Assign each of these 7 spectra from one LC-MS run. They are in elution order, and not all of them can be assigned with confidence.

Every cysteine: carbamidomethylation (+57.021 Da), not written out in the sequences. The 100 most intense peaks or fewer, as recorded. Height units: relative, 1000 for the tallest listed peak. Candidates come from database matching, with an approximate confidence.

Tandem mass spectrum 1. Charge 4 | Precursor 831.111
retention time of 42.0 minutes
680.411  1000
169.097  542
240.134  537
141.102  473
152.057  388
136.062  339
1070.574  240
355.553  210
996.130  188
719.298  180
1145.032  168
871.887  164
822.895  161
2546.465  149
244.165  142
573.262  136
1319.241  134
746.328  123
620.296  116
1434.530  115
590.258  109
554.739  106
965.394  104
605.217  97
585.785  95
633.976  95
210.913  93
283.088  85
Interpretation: APAASEGNHTDGAEEAAGSCAQAPSHS[+79.9663]PPNKPK, probability 75%; APAASEGNHTDGAEEAAGSCAQAPS[+79.9663]HSPPNKPK, probability 15%
Protein match: Ubiquitin carboxyl-terminal hydrolase BAP1 (BAP1, Q92560)
Location: 301-333
Peak labels (first sequence): 141.102 -> a2+; 169.097 -> b2+; 240.134 -> b3+; 244.165 -> y2+; 554.739 -> b12++; 590.258 -> b13++; 620.296 -> y11++; 680.411 -> y6+; 719.298 -> b15++; 822.895 -> y16-H3PO4++; 871.887 -> y16++; 1070.574 -> y10-H3PO4+

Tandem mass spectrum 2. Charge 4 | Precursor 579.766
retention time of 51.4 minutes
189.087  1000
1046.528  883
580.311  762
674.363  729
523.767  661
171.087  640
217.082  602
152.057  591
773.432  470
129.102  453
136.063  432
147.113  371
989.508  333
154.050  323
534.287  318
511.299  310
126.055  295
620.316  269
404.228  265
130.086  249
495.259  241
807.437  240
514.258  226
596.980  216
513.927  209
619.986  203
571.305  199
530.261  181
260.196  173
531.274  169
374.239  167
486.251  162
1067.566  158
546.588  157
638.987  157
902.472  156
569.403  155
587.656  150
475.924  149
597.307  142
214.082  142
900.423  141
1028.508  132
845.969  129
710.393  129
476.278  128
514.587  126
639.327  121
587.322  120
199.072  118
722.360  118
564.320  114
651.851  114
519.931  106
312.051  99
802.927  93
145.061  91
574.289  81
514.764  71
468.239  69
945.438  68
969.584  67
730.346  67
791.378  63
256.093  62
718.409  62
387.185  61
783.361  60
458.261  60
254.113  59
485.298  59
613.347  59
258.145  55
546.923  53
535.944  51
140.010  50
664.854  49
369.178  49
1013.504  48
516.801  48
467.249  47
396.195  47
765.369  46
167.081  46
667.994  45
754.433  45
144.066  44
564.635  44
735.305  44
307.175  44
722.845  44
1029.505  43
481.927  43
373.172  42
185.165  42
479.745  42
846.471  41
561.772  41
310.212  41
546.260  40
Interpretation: SESGS[+79.9663]PSAGGHSKPPHS[+79.9663]PLVLK, probability 75%; SES[+79.9663]GSPSAGGHSKPPHS[+79.9663]PLVLK, probability 10%
Protein match: Myc proto-oncogene protein (MYC, P01106)
Location: 292-313
Peak labels (first sequence): 129.102 -> y1-H2O+; 130.086 -> y1-NH3+; 147.113 -> y1+; 189.087 -> a2+; 199.072 -> b2-H2O+; 217.082 -> b2+; 260.196 -> y2+; 310.212 -> internal-PLV; 485.298 -> y9-H3PO4++; 534.287 -> y9++; 564.635 -> y16+++; 569.403 -> y5+; 596.980 -> y17+++; 710.393 -> y12++; 718.409 -> y14-H3PO4++; 802.927 -> y15++; 845.969 -> y17-H3PO4++; 846.471 -> y17-H3PO4++ isotope; 969.584 -> y9-H3PO4+; 1067.566 -> y9+

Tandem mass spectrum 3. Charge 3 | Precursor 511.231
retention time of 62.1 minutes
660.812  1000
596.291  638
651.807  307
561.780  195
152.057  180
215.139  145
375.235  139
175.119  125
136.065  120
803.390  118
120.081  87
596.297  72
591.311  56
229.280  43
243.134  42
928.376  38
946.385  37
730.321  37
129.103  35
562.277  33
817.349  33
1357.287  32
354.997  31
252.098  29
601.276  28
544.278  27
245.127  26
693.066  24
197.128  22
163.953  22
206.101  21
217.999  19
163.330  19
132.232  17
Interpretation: LES[+79.9663]YRPDTDLSR, probability 99%
Calculated mass: 1530.6716 Da
Share of listed intensity explained: 66%
Protein match: Cyclin-Y (CCNY, Q8ND76)
Location: 23-34
Peak labels: 175.119 -> y1+; 215.139 -> a2+; 243.134 -> b2+; 245.127 -> y2-NH3+; 375.235 -> y3+; 561.780 -> y9++; 562.277 -> y9++ isotope; 591.311 -> y5+; 596.291 -> y10-H3PO4++; 660.812 -> y11-H3PO4++; 803.390 -> y7+

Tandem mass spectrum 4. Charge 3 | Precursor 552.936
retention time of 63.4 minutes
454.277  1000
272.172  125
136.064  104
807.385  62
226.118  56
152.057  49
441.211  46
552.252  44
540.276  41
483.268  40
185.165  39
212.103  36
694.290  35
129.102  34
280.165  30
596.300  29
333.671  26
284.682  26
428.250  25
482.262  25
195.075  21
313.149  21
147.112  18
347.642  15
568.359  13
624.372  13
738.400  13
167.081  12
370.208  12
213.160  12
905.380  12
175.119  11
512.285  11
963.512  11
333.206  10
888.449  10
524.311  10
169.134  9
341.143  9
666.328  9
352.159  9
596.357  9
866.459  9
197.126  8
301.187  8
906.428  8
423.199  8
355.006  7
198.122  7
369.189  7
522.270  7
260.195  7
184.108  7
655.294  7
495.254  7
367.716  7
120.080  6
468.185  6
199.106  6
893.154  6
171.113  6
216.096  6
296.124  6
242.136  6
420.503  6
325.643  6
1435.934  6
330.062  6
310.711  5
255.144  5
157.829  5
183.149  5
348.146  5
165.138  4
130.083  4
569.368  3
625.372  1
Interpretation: IVPQSQVPNPES[+79.9663]PGK, probability 90%
Calculated mass: 1655.7920 Da
Share of listed intensity explained: 13%
Protein match: YEATS domain-containing protein 2 (YEATS2, Q9ULM3)
Location: 436-450
Peak labels: 129.102 -> y1-H2O+; 147.112 -> y1+; 185.165 -> a2+; 213.160 -> b2+; 301.187 -> y3+; 347.642 -> y6++; 348.146 -> y6++ isotope; 370.208 -> y4-H3PO4+; 468.185 -> y4+; 596.300 -> y6-H3PO4+; 694.290 -> y6+; 807.385 -> y8-H3PO4+; 905.380 -> y8+; 963.512 -> b9+

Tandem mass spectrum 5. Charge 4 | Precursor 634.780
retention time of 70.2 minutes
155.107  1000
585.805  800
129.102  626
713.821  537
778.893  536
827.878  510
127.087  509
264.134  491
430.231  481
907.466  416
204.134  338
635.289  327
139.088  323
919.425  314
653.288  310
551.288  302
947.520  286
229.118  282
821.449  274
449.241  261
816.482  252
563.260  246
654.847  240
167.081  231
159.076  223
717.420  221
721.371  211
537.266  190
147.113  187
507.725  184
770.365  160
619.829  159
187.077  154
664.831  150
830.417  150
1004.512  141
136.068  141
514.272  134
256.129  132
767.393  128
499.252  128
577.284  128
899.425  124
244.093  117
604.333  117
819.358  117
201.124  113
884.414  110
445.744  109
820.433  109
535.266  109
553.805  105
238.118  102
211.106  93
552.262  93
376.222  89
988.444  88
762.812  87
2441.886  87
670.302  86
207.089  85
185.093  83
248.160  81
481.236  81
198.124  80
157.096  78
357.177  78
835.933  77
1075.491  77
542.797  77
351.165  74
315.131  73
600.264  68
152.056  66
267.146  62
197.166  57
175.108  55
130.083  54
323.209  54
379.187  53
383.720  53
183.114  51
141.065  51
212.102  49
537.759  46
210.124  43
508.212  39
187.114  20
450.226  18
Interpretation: GPTTGEGALDLSDVHS[+79.9663]PPKS[+79.9663]PEGK, probability 99%
Calculated mass: 2535.0931 Da
Share of listed intensity explained: 35%
Protein match: Centrosomal protein 43 (CEP43, O95684)
Location: 141-164
Peak labels: 127.087 -> a2+; 129.102 -> y1-H2O+; 147.113 -> y1+; 204.134 -> y2+; 238.118 -> b3-H2O+; 244.093 -> internal-GEG; 256.129 -> b3+; 315.131 -> internal-GEGA; 323.209 -> internal-PPK; 357.177 -> b4+; 430.231 -> y4+; 499.252 -> y5-H3PO4+; 563.260 -> y10-H3PO4++; 600.264 -> b7+; 653.288 -> b8-H2O+; 670.302 -> y12-H3PO4++; 713.821 -> y13-H3PO4++; 762.812 -> y13++; 770.365 -> y14-H3PO4++; 819.358 -> y14++; 821.449 -> y8-H3PO4+; 827.878 -> y15-H3PO4++; 884.414 -> y16-H3PO4++; 919.425 -> y8+; 988.444 -> y9-H3PO4+

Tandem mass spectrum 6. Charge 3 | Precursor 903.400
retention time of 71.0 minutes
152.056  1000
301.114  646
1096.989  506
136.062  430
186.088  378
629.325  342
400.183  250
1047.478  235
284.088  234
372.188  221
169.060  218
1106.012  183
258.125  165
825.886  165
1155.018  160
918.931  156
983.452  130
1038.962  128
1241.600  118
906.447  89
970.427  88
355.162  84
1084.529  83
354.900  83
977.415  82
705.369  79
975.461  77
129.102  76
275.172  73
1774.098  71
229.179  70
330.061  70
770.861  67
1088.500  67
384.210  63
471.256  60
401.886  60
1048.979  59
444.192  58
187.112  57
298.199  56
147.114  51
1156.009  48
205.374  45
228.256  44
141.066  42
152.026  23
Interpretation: GQDVVQEWQETS[+79.9663]PTREEPAGEQK, probability 75%; GQDVVQEWQET[+79.9663]SPTREEPAGEQK, probability 15%
Protein match: Microtubule-associated protein 1A (MAP1A, P78559)
Location: 1643-1665
Peak labels (first sequence): 129.102 -> y1-H2O+; 147.114 -> y1+; 169.060 -> b2-NH3+; 186.088 -> b2+; 258.125 -> y5-NH3++; 275.172 -> y2+; 284.088 -> b3-NH3+; 301.114 -> b3+; 355.162 -> internal-EPAG; 372.188 -> a4+; 400.183 -> b4+; 444.192 -> internal-QEW; 629.325 -> y6+; 770.861 -> y14-H3PO4++; 1106.012 -> y19-H3PO4++; 1155.018 -> y19++; 1241.600 -> y11+

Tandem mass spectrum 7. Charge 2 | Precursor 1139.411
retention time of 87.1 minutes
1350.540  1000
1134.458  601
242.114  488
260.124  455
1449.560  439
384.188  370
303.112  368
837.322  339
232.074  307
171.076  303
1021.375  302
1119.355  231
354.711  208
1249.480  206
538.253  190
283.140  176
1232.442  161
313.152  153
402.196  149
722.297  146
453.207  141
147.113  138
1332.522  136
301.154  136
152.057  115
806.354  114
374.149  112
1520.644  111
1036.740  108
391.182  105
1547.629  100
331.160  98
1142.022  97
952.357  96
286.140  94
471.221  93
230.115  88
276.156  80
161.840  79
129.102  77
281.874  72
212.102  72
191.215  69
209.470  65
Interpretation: TSAAACAVTDLS[+79.9663]DDS[+79.9663]DFDEK, probability 95%
Calculated mass: 2276.8069 Da
Share of listed intensity explained: 50%
Protein match: Something about silencing protein 10 (UTP3, Q9NQZ2)
Location: 354-373
Peak labels: 129.102 -> y1-H2O+; 147.113 -> y1+; 171.076 -> b2-H2O+; 212.102 -> internal-SAA-H2O; 230.115 -> internal-SAA; 232.074 -> internal-AC; 242.114 -> b3-H2O+; 260.124 -> b3+; 276.156 -> y2+; 303.112 -> internal-AAC; 313.152 -> b4-H2O+; 331.160 -> b4+; 374.149 -> internal-AAAC; 384.188 -> b5-H2O+; 391.182 -> y3+; 402.196 -> b5+; 538.253 -> y4+; 722.297 -> y6-H3PO4+; 837.322 -> y7-H3PO4+; 952.357 -> y8-H3PO4+; 1119.355 -> y9-H3PO4+; 1232.442 -> y10-H3PO4+

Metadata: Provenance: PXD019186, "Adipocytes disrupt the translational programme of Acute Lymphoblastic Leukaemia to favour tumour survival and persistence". In terms of species, the sample is from Homo sapiens. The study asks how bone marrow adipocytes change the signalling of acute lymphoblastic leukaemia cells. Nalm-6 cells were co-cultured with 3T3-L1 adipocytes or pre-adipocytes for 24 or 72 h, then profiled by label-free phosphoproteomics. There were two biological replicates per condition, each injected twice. Proteolysis: trypsin. Acquisition instrument: Q Exactive.